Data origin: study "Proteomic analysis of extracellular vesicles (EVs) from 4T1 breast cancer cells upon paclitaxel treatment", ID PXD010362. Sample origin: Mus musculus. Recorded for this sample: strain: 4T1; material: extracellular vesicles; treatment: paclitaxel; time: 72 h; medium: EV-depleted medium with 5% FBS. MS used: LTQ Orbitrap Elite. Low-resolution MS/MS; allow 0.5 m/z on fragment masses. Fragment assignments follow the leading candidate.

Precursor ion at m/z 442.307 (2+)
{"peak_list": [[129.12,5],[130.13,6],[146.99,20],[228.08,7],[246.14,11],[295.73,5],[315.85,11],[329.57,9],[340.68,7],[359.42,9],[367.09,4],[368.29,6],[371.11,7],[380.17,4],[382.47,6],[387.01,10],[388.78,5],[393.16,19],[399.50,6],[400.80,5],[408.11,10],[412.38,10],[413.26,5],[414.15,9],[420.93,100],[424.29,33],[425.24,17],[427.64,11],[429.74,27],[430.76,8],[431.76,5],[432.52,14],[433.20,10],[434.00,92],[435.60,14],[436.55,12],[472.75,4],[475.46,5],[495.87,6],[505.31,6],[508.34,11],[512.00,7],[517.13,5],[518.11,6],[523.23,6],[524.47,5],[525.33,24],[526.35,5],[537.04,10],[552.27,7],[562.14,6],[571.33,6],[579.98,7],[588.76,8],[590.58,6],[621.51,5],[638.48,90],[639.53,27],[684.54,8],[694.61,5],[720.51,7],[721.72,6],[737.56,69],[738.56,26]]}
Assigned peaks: none
Top hit: unknown